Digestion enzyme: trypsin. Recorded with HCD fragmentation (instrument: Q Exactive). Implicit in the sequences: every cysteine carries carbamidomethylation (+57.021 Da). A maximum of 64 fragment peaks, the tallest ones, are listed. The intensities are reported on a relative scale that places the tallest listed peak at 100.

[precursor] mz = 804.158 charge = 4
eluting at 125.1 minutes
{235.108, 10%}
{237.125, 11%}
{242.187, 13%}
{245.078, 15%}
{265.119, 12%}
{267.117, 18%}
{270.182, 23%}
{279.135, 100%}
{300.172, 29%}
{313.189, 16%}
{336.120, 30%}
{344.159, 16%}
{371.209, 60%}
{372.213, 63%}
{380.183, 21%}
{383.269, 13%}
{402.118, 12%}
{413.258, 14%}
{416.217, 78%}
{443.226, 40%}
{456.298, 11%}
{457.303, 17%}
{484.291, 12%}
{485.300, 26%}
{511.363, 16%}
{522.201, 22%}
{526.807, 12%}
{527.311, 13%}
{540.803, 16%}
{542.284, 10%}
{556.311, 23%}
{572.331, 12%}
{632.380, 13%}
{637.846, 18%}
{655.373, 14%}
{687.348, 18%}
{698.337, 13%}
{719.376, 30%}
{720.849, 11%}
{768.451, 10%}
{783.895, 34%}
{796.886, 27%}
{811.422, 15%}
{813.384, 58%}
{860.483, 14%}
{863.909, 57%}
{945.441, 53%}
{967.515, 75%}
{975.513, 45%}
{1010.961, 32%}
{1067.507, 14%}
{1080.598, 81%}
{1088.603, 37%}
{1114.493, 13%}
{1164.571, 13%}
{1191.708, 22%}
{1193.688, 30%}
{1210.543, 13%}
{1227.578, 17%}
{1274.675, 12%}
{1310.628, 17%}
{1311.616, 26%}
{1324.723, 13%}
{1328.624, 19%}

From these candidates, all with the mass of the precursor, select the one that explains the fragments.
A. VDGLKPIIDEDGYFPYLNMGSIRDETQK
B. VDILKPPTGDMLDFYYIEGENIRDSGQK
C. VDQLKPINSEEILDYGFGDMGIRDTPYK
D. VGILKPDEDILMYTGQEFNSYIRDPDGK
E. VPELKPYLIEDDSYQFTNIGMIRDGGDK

Answer: D, VGILKPDEDILMYTGQEFNSYIRDPDGK. Matching the b and y ions to the spectrum gives 4 for A, 0 for B, 2 for C, 17 for D and 2 for E.

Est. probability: 99%
Fragment ions:
m/z 242.187: a3
m/z 270.182: b3
m/z 383.269: b4
m/z 416.217: y4
m/z 511.363: b5
m/z 540.803: b10++
m/z 687.348: y6
m/z 720.849: y12++
m/z 813.384: y14++
m/z 863.909: y15++
m/z 945.441: y16++
m/z 967.515: b9
m/z 1010.961: y17++
m/z 1067.507: y18++
m/z 1080.598: b10
m/z 1164.571: y10
m/z 1193.688: b11
m/z 1324.723: b12